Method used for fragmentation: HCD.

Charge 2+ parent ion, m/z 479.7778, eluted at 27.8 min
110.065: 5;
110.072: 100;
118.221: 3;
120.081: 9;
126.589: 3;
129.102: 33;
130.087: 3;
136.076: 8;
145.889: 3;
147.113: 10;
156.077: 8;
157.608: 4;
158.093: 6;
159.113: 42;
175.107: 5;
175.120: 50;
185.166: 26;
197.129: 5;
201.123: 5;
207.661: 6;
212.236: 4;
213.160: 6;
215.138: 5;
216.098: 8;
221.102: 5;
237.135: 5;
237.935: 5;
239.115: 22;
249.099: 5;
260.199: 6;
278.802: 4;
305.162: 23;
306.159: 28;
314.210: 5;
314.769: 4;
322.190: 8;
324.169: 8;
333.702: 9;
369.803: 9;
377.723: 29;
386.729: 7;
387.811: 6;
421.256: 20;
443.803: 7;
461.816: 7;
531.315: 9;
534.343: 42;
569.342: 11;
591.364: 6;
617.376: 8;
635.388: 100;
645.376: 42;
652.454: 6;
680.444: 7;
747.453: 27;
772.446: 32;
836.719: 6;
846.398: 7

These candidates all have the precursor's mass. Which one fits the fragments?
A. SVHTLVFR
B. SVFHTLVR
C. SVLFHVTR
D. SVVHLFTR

The answer is A, SVHTLVFR. b and y ions matched to peaks: 8 for A, 3 for B, 3 for C and 3 for D.

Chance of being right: 99%
Ions assigned:
- 175.120: y1
- 322.190: y2
- 421.256: y3
- 534.343: y4
- 635.388: y5
- 772.446: y6
- 386.729: y6^2
- 324.169: b3
- 158.093: y1-NH3
- 305.162: y2-NH3
- 617.376: y5-H2O
- 377.723: y6-H2O^2
- 306.159: b3-H2O
- 159.113: a2
- 185.166: internal LV-CO
- 197.129: internal TL-H2O
- 213.160: internal LV
- 215.138: internal TL
- 221.102: internal HT-H2O
- 237.135: internal VH
- 239.115: internal HT
- 314.210: internal TLV
- 110.072: Imm-H
- 120.081: Imm-F